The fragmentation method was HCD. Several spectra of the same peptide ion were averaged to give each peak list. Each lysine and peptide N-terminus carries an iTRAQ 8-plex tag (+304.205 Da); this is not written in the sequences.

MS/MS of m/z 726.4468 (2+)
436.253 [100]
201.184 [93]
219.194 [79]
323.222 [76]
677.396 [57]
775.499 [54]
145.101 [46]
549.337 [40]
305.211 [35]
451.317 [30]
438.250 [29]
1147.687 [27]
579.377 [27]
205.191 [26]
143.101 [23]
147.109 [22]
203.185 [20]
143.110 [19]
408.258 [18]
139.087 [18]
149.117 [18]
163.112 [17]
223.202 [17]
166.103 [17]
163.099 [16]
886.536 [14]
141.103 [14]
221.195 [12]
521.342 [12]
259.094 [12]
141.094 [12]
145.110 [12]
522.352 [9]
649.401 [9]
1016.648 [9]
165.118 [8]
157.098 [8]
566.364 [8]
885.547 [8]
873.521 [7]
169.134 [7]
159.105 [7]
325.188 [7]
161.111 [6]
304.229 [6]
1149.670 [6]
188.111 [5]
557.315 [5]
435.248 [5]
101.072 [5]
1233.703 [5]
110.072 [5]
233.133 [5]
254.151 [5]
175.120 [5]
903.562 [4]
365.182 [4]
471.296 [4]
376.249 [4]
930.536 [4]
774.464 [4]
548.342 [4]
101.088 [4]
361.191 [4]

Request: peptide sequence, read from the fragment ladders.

For precursor m/z 726.4468 and charge 2+: neutral mass 1450.879 Da.

y series, reading in from the C-terminus, initial value water plus a proton (19.018):
y1 451.317: +432.299 = K(+304.21)
y2 522.352: +71.035 = A
y3 579.377: +57.025 = G
y5 775.499: +196.122 = possibly P + V
y6 903.562: +128.063 = Q
y7 1016.648: +113.086 = L/I
Mass difference, last y ion to MH+: 435.24 = M with the terminal +304.21

b ladder, read from the N-terminal end, beginning with a proton (1.007):
b1 436.253: +435.246 = M with the terminal +304.21
b2 549.337: +113.084 = L/I
b3 677.396: +128.059 = Q
b4 774.464: +97.068 = P
b5 873.521: +99.057 = V
b6 930.536: +57.015 = G
From the end of the b ladder to the whole peptide (MH+, less water): 503.34 = possibly A + K(+304.21)

Calculated mass 1450.879 Da; matched peptide MIQPVGAK. Note that the steps do not separate L from I.

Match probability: 0.99
What each peak is: 101.072 (imm Q), 254.151 (int(PVG)), 305.211 (cleaved tag), 325.188 (int(QPV)), 408.258 (a_1), 436.253 (b_1), 451.317 (y_1), 521.342 (a_2), 522.352 (y_2), 549.337 (b_2), 579.377 (y_3), 649.401 (a_3), 677.396 (b_3), 774.464 (b_4), 775.499 (y_5), 873.521 (b_5), 886.536 (y_6-NH3), 903.562 (y_6), 930.536 (b_6), 1016.648 (y_7)